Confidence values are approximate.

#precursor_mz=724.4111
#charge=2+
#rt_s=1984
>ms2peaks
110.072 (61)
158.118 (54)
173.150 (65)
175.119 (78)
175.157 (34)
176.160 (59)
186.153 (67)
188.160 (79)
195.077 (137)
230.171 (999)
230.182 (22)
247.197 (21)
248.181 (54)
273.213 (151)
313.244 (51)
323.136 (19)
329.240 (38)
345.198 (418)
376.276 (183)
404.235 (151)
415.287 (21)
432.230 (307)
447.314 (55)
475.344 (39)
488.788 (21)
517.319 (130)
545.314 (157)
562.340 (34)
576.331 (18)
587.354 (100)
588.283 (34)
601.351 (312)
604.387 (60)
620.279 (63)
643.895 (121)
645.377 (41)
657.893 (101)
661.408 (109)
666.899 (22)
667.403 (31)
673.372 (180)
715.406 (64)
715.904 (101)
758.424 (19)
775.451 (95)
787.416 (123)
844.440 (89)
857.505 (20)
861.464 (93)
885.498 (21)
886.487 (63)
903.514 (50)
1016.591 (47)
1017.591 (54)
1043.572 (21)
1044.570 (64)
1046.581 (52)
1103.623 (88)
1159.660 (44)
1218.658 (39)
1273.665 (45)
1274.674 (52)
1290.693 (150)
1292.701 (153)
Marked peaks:
mz,ion
230.171,cleaved tag
345.198,b1
601.351,b7++
432.230,b2
673.372,b4
545.314,b3
404.235,a2
517.319,a3
787.416,b5
661.408,y4
715.904,p-NH3++
657.893,b8++
775.451,y5
844.440,b6
1103.623,y8
715.406,p-H2O++
886.487,y6-NH3
604.387,y3
1017.591,y7 isotope
903.514,y6
1016.591,y7
645.377,a4
885.498,y6-H2O
415.287,internal-GK[TMT6plex]
758.424,y5-NH3
First choice: [TMT6plex]-DSLQNGK[TMT6plex]LD (prob. 99%)
PTMs: a TMT 6/10/11-plex tag on the N-terminus and a TMT 6/10/11-plex tag on K7
Formula: C56[13C]8H108N14[15N]2O21
Calculated mass: 1446.8084 Da
Mass error: -0.5 ppm
Intensity explained: 61%
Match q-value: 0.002
Protein match: TLC domain-containing protein 4 (Tlcd4, Q8CGF5)
Protein positions: 268-276
Neutral mass: 1446.808 Da

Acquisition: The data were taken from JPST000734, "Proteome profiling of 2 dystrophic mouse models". Species sampled: Mus musculus. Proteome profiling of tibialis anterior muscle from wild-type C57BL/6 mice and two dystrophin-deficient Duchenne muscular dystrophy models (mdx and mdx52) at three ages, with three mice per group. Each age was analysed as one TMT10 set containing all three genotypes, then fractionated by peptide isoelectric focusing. Recorded for this sample: strain: C57BL/6 background; material: tibialis anterior muscle; health: mixed: healthy and Duchenne muscular dystrophy models; multiplexed genotypes: wild type, mdx, mdx52 (3 mice each); fraction: IEF fraction 36. The proteins had been digested by trypsin. Mass spectrometer: Q Exactive. Fragmentation method: HCD.